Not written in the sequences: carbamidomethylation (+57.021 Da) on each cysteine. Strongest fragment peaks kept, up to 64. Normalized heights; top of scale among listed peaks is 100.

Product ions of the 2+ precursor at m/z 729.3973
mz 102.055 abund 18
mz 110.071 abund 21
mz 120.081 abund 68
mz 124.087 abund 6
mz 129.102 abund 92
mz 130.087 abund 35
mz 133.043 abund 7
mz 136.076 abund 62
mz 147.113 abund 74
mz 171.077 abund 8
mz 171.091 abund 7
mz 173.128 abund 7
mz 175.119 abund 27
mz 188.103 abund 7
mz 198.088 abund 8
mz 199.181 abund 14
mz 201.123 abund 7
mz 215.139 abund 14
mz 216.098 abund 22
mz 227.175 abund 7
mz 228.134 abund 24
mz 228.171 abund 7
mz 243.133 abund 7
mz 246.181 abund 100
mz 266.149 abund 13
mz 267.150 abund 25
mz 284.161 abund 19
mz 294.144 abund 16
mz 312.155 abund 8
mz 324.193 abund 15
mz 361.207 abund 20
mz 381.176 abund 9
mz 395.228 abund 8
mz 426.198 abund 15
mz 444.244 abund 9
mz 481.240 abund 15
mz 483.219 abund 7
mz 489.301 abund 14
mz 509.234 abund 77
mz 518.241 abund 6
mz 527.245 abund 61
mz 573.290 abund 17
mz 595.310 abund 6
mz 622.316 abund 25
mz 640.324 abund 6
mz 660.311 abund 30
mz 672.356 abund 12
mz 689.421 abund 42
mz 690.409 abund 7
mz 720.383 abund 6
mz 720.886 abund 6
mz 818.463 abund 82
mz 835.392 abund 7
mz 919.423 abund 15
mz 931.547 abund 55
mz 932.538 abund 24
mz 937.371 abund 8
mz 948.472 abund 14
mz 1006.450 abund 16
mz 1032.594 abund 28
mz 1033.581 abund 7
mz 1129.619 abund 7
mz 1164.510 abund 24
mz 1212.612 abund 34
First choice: [-17.0265]-QSINTIESLKDVK (confidence 0.99)
Chemical formula: C63H108N16O23; Cleavages seen: 9 of 12; Protein: Exocyst complex component 3 (Exoc3, Q6KAR6); Residues: 98-110; Species: Mus musculus; Observed mass: 1456.780 Da; Residues the ladder does not order: Q1-I3, S8-L9
Explained peaks: 102.055 -> Imm-E | 129.102 -> y(1)-H2O | 130.087 -> y(1)-NH3 | 147.113 -> y(1) | 171.077 -> a(2) | 173.128 -> int SI-CO | 188.103 -> int NT-CO | 198.088 -> int NT-H2O | 201.123 -> int SI | 215.139 -> int TI | 216.098 -> int NT | 228.134 -> int IN | 228.171 -> y(2)-H2O | 243.133 -> int IE | 246.181 -> y(2) | 284.161 -> a(3) | 294.144 -> b(3)-H2O | 312.155 -> b(3) | 361.207 -> y(3) | 426.198 -> b(4) | 444.244 -> int SLKD | 489.301 -> y(4) | 509.234 -> b(5)-H2O | 527.245 -> b(5) | 622.316 -> b(6)-H2O | 640.324 -> b(6) | 689.421 -> y(6) | 720.383 -> prec-H2O++ | 720.886 -> prec-NH3++ | 818.463 -> y(7) | 931.547 -> y(8) | 1032.594 -> y(9) | 1129.619 -> y(10)-NH3 | 1212.612 -> b(11)

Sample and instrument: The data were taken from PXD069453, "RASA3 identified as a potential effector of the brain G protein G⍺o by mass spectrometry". Source species: Mus musculus. The sample: material: whole brain lysate immunoprecipitate; treatment: anti-Gαo IP, GDP; dose: 100 µM nucleotide; extract: gel plug in-gel tryptic digest. Digestion: trypsin. Acquisition was done on Q Exactive Plus.